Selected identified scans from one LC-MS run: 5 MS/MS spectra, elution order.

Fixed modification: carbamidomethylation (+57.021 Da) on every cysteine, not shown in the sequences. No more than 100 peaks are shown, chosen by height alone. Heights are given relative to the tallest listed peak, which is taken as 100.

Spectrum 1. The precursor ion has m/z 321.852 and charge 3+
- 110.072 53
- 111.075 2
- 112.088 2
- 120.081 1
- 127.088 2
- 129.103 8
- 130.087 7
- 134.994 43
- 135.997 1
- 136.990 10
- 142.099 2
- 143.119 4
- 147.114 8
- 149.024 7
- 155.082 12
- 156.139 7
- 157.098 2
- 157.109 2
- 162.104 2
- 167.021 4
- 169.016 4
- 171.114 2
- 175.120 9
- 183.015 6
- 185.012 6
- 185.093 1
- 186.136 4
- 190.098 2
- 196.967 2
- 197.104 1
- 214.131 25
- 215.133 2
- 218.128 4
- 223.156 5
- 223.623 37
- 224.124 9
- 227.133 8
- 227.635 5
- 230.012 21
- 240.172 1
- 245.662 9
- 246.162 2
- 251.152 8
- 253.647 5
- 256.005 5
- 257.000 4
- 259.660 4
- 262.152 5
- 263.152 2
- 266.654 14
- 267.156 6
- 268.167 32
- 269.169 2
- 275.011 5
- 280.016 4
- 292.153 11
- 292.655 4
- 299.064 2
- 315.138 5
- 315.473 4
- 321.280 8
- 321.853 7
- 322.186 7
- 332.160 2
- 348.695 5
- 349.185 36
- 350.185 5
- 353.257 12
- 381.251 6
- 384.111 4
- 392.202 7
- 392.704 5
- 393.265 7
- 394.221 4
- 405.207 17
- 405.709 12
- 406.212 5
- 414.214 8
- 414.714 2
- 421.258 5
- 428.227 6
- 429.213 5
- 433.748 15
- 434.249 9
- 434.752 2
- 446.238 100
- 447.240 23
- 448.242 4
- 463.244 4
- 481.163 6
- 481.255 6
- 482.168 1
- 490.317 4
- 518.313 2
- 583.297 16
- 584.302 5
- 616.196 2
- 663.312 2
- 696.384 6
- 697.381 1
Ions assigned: y1 +R 175.120, y2 +S 262.152, y3 +S 349.185, y4 +P 446.238, y4++ 223.623, y5 +H 583.297, y5++ 292.153, y6 +L 696.384, y6++ 348.695, y8++ +GL 433.748, b2 +PG 155.082, b3 +L 268.167, b4 +L 381.251, b5 +H 518.313, b5++ 259.660, y1-H2O 157.109, y3-NH3 332.160, y4-H2O 428.227, y4-NH3 429.213, a2 127.088, a3 240.172, a4 353.257, a5 490.317, prec+++ 321.853, internal-GL-CO 143.119, internal-PS-CO 157.098, internal-GL 171.114, internal-PS 185.093, internal-LH-CO 223.156, internal-LH 251.152, internal-GLLH 421.258, imm(H) 110.072, imm(R-NH3) 112.088, imm(H) isotope 111.075, y4++ isotope 224.124, b3 isotope 269.169, y5++ isotope 292.655, prec+++ isotope 322.186, y3 isotope 350.185, y8++ isotope 434.249, y8++ 2nd isotope 434.752, y4 isotope 447.240, y4 2nd isotope 448.242, y5 isotope 584.302, y6 isotope 697.381
Matches:
1. PGLLHPSSR (very high)
Modifications: none
Theoretical neutral mass: 962.5298 Da
Residues whose order the peaks leave open: none

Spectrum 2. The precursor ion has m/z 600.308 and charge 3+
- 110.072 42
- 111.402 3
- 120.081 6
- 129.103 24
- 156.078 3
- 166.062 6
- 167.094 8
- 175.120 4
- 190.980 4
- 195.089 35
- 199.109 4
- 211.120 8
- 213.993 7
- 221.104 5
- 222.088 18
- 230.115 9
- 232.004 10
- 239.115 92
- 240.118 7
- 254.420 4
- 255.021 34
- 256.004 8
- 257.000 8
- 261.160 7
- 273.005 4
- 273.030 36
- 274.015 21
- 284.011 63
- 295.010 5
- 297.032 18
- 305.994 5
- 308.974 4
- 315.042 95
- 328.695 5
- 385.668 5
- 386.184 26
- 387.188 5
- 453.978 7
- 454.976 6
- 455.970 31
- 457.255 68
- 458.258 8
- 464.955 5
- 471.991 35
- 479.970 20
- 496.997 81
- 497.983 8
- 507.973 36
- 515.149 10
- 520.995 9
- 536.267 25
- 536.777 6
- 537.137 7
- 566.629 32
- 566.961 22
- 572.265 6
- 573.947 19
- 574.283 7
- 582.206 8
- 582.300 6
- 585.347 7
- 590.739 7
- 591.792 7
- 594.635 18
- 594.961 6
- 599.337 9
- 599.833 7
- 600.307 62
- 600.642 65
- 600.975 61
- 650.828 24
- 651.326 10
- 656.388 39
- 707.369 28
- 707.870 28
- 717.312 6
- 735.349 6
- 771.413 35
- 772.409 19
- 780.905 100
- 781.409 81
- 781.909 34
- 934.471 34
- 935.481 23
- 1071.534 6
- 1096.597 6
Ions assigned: y1 +R 175.120, y4 +PQG 457.255, y5 +K 585.347, y6 +A 656.388, y6++ 328.695, y7 +D 771.413, y8 +Y 934.471, y9 +H 1071.534, y9++ 536.267, y11++ +TQ 650.828, y12++ +L 707.369, y13++ +F 780.905, b2 +TH 239.115, b3 +F 386.184, b9++ 572.265, y10-NH3++ 591.792, b2-H2O 221.104, b5-H2O 582.300, a2 211.120, prec-NH3+++ 594.635, prec+++ 600.307, internal-TQ 230.115, internal-FL 261.160, imm(H) 110.072, imm(F) 120.081, b2 isotope 240.118, b3 isotope 387.188, y4 isotope 458.258, prec+++ isotope 600.642, prec+++ 2nd isotope 600.975, y11++ isotope 651.326, y12++ isotope 707.870, y7 isotope 772.409, y13++ isotope 781.409, y13++ 2nd isotope 781.909, y8 isotope 935.481
Matches:
1. THFLTQHYDAKPQGR (very high)
Modifications: none
Theoretical neutral mass: 1797.8911 Da
Residues whose order the peaks leave open: T1-H2, T5-Q6, P12-G14

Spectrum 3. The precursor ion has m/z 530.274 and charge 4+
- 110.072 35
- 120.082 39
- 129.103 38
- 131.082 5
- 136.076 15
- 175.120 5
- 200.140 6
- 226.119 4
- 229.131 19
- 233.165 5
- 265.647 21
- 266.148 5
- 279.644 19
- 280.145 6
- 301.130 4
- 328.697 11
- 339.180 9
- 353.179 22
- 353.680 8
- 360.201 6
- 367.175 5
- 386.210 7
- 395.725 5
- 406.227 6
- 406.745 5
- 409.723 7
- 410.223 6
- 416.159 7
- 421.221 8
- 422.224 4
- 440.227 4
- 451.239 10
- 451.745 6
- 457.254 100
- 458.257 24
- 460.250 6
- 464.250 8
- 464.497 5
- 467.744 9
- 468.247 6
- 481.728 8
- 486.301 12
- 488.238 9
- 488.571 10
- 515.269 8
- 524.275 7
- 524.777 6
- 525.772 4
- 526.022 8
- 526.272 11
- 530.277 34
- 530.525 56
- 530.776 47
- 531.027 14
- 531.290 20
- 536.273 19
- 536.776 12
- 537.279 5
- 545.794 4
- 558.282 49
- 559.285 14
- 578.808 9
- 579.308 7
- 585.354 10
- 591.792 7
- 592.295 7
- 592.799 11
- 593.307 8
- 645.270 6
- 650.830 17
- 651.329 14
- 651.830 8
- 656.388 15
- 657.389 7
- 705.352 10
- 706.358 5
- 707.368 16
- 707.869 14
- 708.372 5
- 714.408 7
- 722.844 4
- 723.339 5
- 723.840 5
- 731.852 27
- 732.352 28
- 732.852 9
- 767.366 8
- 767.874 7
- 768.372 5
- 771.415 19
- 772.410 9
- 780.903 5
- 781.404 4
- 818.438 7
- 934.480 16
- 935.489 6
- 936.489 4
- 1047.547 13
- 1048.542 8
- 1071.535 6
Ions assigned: y1 +R 175.120, y3 +QG 360.201, y4 +P 457.254, y4++ 229.131, y5 +K 585.354, y6 +A 656.388, y6++ 328.697, y7 +D 771.415, y7++ 386.210, y8 +Y 934.480, y8++ 467.744, y9 +H 1071.535, y9++ 536.273, y11++ +TQ 650.830, y12++ +L 707.368, y13++ +F 780.903, b3 +RYT 421.221, b4 +H 558.282, b4++ 279.644, b5 +F 705.352, b5++ 353.179, b6 +L 818.438, b6++ 409.723, b7++ +T 460.250, b8 +Q 1047.547, b8++ 524.275, b9++ +H 592.799, b11++ +YD 731.852, b11+++ 488.238, b12++ +A 767.366, y4-NH3 440.227, y10-NH3++ 591.792, b7-H2O++ 451.239, b8-H2O++ 515.269, b11-H2O++ 722.844, b11-NH3++ 723.339, prec-H2O++++ 525.772, prec-NH3++++ 526.022, prec++++ 530.277, internal-AK 200.140, internal-PQ 226.119, internal-HY 301.130, internal-TQH 367.175, internal-HYD 416.159, imm(H) 110.072, imm(F) 120.082, imm(Y) 136.076, b4++ isotope 280.145, b5++ isotope 353.680, b6++ isotope 410.223, b3 isotope 422.224, b7-H2O++ isotope 451.745, y4 isotope 458.257, y8++ isotope 468.247, b11+++ isotope 488.571, b8++ isotope 524.777, prec-NH3++++ isotope 526.272, prec++++ isotope 530.525, prec++++ 2nd isotope 530.776, prec++++ 3rd isotope 531.027, y9++ isotope 536.776, y9++ 2nd isotope 537.279, b4 isotope 559.285, y10-NH3++ isotope 592.295, y11++ isotope 651.329, y11++ 2nd isotope 651.830, y6 isotope 657.389, b5 isotope 706.358, y12++ isotope 707.869, y12++ 2nd isotope 708.372, b11-NH3++ isotope 723.840, b11++ isotope 732.352, b11++ 2nd isotope 732.852, b12++ isotope 767.874, b12++ 2nd isotope 768.372, y13++ isotope 781.404, y8 isotope 935.489, y8 2nd isotope 936.489, b8 isotope 1048.542
Matches:
1. RYTHFLTQHYDAKPQGR (very high)
Modifications: none
Theoretical neutral mass: 2117.0555 Da
Residues whose order the peaks leave open: R1-T3, Q15-G16

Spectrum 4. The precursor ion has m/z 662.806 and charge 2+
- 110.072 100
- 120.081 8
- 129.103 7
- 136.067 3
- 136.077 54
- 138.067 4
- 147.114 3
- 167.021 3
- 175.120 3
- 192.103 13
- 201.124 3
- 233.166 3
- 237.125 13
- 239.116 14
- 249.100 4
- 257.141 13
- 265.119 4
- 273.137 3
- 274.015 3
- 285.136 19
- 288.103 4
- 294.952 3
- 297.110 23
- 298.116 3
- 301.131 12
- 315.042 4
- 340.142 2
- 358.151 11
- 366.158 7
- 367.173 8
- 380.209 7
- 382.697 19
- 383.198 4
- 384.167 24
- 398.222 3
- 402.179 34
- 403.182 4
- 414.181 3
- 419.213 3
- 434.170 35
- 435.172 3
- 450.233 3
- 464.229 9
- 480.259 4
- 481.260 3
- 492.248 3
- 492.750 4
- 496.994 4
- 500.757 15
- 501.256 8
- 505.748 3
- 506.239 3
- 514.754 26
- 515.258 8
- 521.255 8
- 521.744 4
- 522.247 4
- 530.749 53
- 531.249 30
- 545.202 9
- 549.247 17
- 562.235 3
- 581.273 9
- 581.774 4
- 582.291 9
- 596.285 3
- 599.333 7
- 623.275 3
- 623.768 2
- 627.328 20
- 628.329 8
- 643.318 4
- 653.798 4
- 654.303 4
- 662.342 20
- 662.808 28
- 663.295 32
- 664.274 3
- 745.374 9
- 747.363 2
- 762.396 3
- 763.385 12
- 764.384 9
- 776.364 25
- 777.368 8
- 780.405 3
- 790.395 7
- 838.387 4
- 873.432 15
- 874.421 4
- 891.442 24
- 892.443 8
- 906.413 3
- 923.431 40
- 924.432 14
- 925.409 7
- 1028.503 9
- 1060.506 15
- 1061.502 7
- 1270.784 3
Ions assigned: y2 +YD 297.110, y3 +H 434.170, y4 +Q 562.235, y6 +LT 776.364, y7 +F 923.431, y8++ +H 530.749, y9++ +T 581.273, b2 +YT 265.119, b3 +H 402.179, b4 +F 549.247, b6 +LT 763.385, b7 +Q 891.442, b8 +H 1028.503, b8++ 514.754, b9++ +Y 596.285, y4-NH3 545.202, y7-NH3 906.413, y8-H2O++ 521.744, b3-H2O 384.167, b6-H2O 745.374, b7-H2O 873.432, b7-NH3 874.421, b8-H2O++ 505.748, b8-NH3++ 506.239, a2 237.125, a4 521.255, prec-H2O++ 653.798, prec++ 662.808, internal-TH 239.116, internal-HF-CO 257.141, internal-HY-CO 273.137, internal-HF 285.136, internal-HY 301.131, internal-TQH 367.173, internal-HFL 398.222, internal-LTQH 480.259, imm(H) 110.072, imm(F) 120.081, imm(Y) 136.077, y2 isotope 298.116, b3 isotope 403.182, y3 isotope 435.172, internal-LTQH isotope 481.260, b8++ isotope 515.258, y8-H2O++ isotope 522.247, y8++ isotope 531.249, y9++ isotope 581.774, prec-H2O++ isotope 654.303, b6 isotope 764.384, y6 isotope 777.368, b7 isotope 892.443, y7 isotope 924.432
Matches:
1. YTHFLTQHYD (very high)
Modifications: none
Theoretical neutral mass: 1323.5884 Da
Residues whose order the peaks leave open: L5-T6

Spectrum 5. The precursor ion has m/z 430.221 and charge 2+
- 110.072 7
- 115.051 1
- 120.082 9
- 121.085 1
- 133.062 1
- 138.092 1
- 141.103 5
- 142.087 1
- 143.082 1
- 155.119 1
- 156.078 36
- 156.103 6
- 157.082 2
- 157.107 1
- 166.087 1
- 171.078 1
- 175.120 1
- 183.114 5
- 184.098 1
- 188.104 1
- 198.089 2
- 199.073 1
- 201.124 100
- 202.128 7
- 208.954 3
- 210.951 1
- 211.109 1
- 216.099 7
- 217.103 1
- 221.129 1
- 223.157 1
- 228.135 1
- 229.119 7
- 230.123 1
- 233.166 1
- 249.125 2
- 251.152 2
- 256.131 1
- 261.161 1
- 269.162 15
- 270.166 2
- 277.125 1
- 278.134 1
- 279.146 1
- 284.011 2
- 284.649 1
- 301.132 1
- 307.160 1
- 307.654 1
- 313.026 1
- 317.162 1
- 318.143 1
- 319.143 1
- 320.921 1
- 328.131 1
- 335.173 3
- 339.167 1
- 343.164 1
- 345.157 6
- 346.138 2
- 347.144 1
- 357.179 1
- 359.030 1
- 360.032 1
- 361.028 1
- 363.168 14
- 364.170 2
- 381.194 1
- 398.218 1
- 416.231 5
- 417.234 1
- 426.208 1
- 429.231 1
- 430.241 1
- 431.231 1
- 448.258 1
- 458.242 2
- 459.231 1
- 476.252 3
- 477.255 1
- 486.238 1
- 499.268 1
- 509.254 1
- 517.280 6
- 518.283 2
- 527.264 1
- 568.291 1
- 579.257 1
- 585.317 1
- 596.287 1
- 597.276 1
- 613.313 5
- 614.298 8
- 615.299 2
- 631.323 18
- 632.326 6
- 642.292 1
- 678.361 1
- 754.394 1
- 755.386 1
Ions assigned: y1 +H 156.078, y2 +I 269.162, y3 +F 416.231, y4 +T 517.280, y5 +N 631.323, b2 +DI 229.119, b3 +N 343.164, y2-H2O 251.152, y3-H2O 398.218, y4-H2O 499.268, y5-H2O 613.313, y5-NH3 614.298, y5-H2O++ 307.160, y5-NH3++ 307.654, b2-H2O 211.109, a2 201.124, internal-NT-CO 188.104, internal-NT-H2O 198.089, internal-NT 216.099, internal-TF-CO 221.129, internal-IN 228.135, internal-FI-CO 233.166, internal-TF 249.125, internal-FI 261.161, internal-NTF-H2O 345.157, internal-NTF 363.168, internal-INTF 476.252, imm(H) 110.072, imm(F) 120.082, imm(F) isotope 121.085, y1 isotope 157.082, a2 isotope 202.128, internal-NT isotope 217.103, b2 isotope 230.123, y2 isotope 270.166, internal-NTF isotope 364.170, y3 isotope 417.234, internal-INTF isotope 477.255, y4 isotope 518.283, y5-NH3 isotope 615.299, y5 isotope 632.326
Matches:
1. DINTFIH (very high)
Modifications: none
Theoretical neutral mass: 858.4236 Da
Residues whose order the peaks leave open: D1-I2

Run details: This sample is of Homo sapiens origin. Fragmentation by HCD.